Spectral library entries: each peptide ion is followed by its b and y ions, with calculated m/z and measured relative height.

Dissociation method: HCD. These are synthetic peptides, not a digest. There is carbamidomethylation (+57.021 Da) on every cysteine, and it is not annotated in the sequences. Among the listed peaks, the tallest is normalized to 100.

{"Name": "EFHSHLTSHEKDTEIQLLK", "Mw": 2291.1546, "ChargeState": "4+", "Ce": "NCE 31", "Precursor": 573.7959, "peaks": [[147.113, 100, "y1"], [260.197, 57, "y2"], [277.118, 9, "b2"], [307.715, 11, "y5++"], [319.638, 9, "b5++"], [373.281, 45, "y3"], [376.180, 11, "b6++"], [414.177, 25, "b3"], [426.704, 7, "b7++"], [451.917, 9, "y11+++"], [480.928, 7, "y12+++"], [501.209, 7, "b4"], [501.340, 55, "y4"], [514.611, 2, "y13+++"], [538.749, 7, "b9++"], [544.322, 16, "y9++"], [552.305, 16, "y14+++"], [597.948, 25, "b15+++"], [603.270, 14, "b10++"], [608.843, 11, "y10++"], [614.424, 73, "y5"], [627.002, 52, "y16+++"], [638.268, 30, "b5"], [640.634, 9, "b16+++"], [672.688, 64, "y17+++"], [677.372, 25, "y11++"], [720.888, 50, "y12++"], [721.711, 7, "y18+++"], [724.831, 5, "b12++"], [743.466, 27, "y6"], [751.352, 7, "b6"], [771.412, 66, "y13++"], [775.355, 5, "b13++"], [827.954, 23, "y14++"], [839.876, 16, "b14++"], [844.514, 30, "y7"], [896.418, 18, "b15++"], [940.000, 7, "y16++"], [959.541, 34, "y8"], [1087.636, 14, "y9"], [1216.678, 2, "y10"]]}

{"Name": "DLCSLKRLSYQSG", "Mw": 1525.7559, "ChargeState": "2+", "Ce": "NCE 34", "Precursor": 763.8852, "peaks": [[163.071, 37, "y2"], [229.118, 83, "b2"], [291.130, 30, "y3"], [389.149, 62, "b3"], [437.234, 8, "b7++"], [454.193, 9, "y4"], [476.181, 23, "b4"], [493.776, 3, "b8++"], [526.298, 4, "y9++"], [537.292, 16, "b9++"], [569.814, 17, "y10++"], [618.824, 13, "b10++"], [649.830, 83, "y11++"], [682.853, 38, "b11++"], [706.372, 43, "y12++"], [717.360, 7, "b6"], [726.369, 14, "b12++"], [810.410, 61, "y7"], [873.461, 32, "b7"], [938.505, 87, "y8"], [986.545, 16, "b8"], [1051.589, 41, "y9"], [1073.577, 25, "b9"], [1138.621, 100, "y10"], [1236.641, 25, "b10"], [1298.652, 56, "y11"], [1364.699, 4, "b11"]]}

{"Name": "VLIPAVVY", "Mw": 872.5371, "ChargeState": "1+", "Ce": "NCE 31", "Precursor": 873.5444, "peaks": [[213.160, 67, "b2"], [281.150, 11, "y2"], [326.244, 24, "b3"], [380.218, 10, "y3"], [423.297, 11, "b4"], [494.334, 41, "b5"], [548.308, 100, "y5"], [593.402, 48, "b6"], [661.392, 22, "y6"], [692.471, 10, "b7"]]}

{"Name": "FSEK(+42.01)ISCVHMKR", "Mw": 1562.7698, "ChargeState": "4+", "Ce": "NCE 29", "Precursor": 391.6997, "peaks": [[175.119, 17, "y1"], [235.108, 6, "b2"], [267.632, 1, "b4++"], [286.160, 13, "y4++"], [303.214, 7, "y2"], [306.486, 1, "y7+++"], [335.694, 13, "y5++"], [364.150, 3, "b3"], [415.710, 23, "y6++"], [434.254, 19, "y3"], [459.226, 100, "y7++"], [515.768, 11, "y8++"], [534.256, 16, "b4"], [571.313, 38, "y4"], [600.821, 3, "y9++"], [670.382, 18, "y5"], [830.412, 4, "y6"], [917.444, 4, "y7"]]}